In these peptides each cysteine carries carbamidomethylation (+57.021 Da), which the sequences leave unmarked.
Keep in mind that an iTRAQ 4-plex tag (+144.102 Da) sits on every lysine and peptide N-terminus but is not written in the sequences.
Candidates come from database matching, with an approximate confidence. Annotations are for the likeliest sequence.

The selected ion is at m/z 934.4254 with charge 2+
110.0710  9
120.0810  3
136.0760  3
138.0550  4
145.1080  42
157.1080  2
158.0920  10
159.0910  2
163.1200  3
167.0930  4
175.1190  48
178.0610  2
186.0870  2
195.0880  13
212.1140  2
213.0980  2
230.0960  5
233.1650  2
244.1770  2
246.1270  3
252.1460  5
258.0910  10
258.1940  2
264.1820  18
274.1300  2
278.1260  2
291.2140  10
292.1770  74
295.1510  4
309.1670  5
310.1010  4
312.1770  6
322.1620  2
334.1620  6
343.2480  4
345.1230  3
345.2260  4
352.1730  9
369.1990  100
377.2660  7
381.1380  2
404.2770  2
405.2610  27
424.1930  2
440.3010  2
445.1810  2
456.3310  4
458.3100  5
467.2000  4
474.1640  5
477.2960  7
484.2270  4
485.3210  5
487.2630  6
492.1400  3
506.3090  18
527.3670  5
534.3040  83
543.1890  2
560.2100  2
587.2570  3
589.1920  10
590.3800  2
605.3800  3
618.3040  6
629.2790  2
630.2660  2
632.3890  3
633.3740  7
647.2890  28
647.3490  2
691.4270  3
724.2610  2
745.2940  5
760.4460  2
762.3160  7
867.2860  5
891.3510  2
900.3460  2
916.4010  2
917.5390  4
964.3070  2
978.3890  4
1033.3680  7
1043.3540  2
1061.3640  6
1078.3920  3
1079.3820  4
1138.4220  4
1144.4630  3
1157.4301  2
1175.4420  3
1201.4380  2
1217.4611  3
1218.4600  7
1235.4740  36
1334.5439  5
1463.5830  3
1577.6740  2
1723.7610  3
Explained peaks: 175.1190 y1 +R, 312.1770 y2 +H, 369.1990 y3 +G, 484.2270 y4 +D, 647.2890 y5 +Y, 762.3160 y6 +D, 891.3510 y7 +E, 978.3890 y8 +S, 1138.4220 y9 +C, 1235.4740 y10 +P, 1334.5439 y11 +V, 1463.5830 y12 +E, 292.1770 b1 +F, 405.2610 b2 +I, 534.3040 b3 +E, 633.3740 b4 +V, 157.1080 y1-H2O, 158.0920 y1-NH3, 295.1510 y2-NH3, 352.1730 y3-NH3, 467.2000 y4-NH3, 629.2790 y5-H2O, 630.2660 y5-NH3, 745.2940 y6-NH3, 1217.4611 y10-H2O, 264.1820 a1, 377.2660 a2, 506.3090 a3, 605.3800 a4, 167.0930 int GH-CO, 195.0880 int GH, 230.0960 int PC-CO, 258.0910 int PC, 345.1230 int PCS, 474.1640 int PCSE, 492.1400 int CSED, 589.1920 int PCSED, 110.0710 immonium H, 120.0810 immonium F, 136.0760 immonium Y, 145.1080 cleaved tag
Proposed peptide: FIEVPCSEDYDGHR
How sure: 99%
Source protein: 2-oxoglutarate and iron-dependent oxygenase domain-containing protein 3 (Ogfod3, Q9D136); Taxon: Mus musculus; Precursor neutral mass: 1866.836 Da; Order taken from the database: none

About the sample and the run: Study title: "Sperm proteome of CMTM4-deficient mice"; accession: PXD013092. The biological source of the sample is Mus musculus. Sample conditions: material: sperm; itraq mix: Cmtm4 knockout and wild type. Digestion was done with trypsin. Measured on Q Exactive.